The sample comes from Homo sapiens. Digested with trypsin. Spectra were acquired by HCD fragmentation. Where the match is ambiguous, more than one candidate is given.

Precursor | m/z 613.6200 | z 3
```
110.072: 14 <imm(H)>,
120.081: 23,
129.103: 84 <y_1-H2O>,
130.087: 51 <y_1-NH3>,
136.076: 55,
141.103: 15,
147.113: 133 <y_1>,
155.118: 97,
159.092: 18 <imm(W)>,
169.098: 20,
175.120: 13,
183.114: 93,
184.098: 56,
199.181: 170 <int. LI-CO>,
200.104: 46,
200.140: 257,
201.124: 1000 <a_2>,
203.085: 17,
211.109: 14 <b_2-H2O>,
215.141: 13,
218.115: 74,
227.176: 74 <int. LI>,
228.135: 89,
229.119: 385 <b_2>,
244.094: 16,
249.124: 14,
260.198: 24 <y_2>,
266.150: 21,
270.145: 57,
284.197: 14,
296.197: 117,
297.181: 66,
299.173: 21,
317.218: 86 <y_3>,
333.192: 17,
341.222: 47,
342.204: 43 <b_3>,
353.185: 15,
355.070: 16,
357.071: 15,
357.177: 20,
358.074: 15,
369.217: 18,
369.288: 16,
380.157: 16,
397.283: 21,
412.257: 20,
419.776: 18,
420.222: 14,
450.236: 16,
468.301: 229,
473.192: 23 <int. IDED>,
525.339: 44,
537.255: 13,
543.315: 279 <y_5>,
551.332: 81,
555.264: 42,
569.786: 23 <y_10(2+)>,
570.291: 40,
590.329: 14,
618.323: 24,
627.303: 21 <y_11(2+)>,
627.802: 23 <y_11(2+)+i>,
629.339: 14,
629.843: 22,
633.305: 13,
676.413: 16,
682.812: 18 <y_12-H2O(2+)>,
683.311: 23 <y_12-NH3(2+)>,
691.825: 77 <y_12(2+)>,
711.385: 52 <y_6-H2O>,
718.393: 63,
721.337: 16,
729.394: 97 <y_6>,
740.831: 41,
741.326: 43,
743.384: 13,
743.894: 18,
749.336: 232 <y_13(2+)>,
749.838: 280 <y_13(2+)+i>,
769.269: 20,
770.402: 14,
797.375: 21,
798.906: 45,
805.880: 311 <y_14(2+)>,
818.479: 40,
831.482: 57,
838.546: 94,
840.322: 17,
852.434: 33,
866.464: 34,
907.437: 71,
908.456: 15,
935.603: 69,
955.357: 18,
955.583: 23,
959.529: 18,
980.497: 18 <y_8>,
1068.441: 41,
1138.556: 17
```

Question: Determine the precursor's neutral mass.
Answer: The value is 1837.838 Da, the product of (m/z − 1.00728) and 3.

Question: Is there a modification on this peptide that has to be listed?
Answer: Yes. Mods: deamidation on N1.

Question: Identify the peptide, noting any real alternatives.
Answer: N[Deamidated]LIDEDGTNHWPEGLK, strong, 90%